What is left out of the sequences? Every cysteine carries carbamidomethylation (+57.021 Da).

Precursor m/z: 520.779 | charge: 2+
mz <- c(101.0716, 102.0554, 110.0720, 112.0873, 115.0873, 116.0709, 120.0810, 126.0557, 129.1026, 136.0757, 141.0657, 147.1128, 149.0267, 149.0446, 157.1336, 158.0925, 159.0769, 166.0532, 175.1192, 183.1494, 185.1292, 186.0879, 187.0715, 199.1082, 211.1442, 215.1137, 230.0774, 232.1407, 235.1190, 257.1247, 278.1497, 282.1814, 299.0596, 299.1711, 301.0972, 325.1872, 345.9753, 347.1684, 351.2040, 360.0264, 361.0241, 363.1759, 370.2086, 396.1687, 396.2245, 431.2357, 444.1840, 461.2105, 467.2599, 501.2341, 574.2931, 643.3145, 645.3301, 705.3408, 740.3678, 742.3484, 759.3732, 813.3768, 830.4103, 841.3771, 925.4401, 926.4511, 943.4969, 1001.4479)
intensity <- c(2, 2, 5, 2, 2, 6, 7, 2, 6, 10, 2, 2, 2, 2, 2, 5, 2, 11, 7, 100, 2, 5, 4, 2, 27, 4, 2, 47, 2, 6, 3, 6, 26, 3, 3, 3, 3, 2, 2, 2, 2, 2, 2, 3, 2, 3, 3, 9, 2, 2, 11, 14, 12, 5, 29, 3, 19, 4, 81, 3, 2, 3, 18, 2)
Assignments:
- y1 +R, 175.1192
- y2 +G, 232.1407
- y3 +D, 347.1684
- y4 +N, 461.2105
- y5 +I, 574.2931
- y6 +A, 645.3301
- y7 +N, 759.3732
- y8 +A, 830.4103
- y9 +I, 943.4969
- b2 +PI, 211.1442
- b3 +A, 282.1814
- b4 +N, 396.2245
- b5 +A, 467.2599
- y1-NH3, 158.0925
- y2-NH3, 215.1137
- y4-NH3, 444.1840
- y7-NH3, 742.3484
- a2, 183.1494
- int IA-CO, 157.1336
- int IA, 185.1292
- int AN, 186.0879
- int ND, 230.0774
- int ANA, 257.1247
- int IAN, 299.1711
- int IANA, 370.2086
- imm(R-NH3), 112.0873
Possible sequences:
  PIANAINDGR [0.99]
Mods: none
Formula: C43H73N15O15
Matched intensity: 67%
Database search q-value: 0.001

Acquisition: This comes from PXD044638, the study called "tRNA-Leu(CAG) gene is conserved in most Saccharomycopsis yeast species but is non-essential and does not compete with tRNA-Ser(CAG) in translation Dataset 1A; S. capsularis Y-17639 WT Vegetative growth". Organism(s): Saccharomycopsis capsularis. The peptides result from digestion with trypsin. The mass spectrometer used for acquisition was Q Exactive. Peaks come from MaxQuant's processed lists, in which most multiply charged fragments are given as 1+.